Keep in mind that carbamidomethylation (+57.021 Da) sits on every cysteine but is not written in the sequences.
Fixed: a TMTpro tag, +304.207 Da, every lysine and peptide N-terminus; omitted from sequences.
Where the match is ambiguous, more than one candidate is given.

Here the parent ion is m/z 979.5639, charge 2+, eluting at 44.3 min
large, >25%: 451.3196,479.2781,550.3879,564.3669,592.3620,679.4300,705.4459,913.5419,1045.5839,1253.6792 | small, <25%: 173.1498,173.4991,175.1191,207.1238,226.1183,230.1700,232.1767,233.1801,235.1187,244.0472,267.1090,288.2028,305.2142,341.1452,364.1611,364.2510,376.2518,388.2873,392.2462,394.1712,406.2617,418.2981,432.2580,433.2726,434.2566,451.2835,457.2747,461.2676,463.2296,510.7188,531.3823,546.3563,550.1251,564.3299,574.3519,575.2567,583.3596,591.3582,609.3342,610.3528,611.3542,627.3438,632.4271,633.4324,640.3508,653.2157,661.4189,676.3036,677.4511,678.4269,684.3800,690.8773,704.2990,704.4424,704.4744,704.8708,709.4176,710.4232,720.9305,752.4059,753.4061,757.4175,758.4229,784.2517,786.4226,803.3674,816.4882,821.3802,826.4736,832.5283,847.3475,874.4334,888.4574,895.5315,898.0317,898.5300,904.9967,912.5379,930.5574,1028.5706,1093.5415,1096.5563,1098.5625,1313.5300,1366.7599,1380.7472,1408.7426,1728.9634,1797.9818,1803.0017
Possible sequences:
* SSIIPQDPHEVK | 0.99
Chemical formula: C75[13C]14H146N18[15N]4O26; Precursor error: +0.1 ppm; Bond coverage: 10 of 11; Residues the ladder does not order: P5-Q6
What each peak is:
- 207.12: int. PH-CO
- 226.12: int. PQ
- 235.12: int. PH
- 267.11: int. HE
- 305.21: tag ion
- 341.15: int. PQD
- 364.16: int. PHE
- 364.25: a1
- 392.25: b1
- 451.28: a2
- 451.32: y1
- 461.27: b2-H2O
- 463.23: int. PHEV
- 479.28: b2
- 550.39: y2
- 564.37: a3
- 574.35: b3-H2O
- 575.26: int. PQDPH
- 592.36: b3
- 627.34: y8^2
- 640.35: b9^2
- 661.42: y3-H2O
- 677.45: a4
- 679.43: y3
- 704.30: int. PQDPHE
- 704.87: b10^2
- 705.45: b4
- 816.49: y4
- 895.53: y5-H2O
- 912.54: b6-H2O
- 913.54: y5
- 930.56: b6
- 1028.57: y6
- 1045.58: b7
- 1253.68: y8
- 1366.76: y9
- 1380.75: a10
- 1408.74: b10

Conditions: Origin (species): Rattus norvegicus. Recorded for this sample: material: whole brain. Digested with trypsin. Instrument: Orbitrap Fusion, HCD.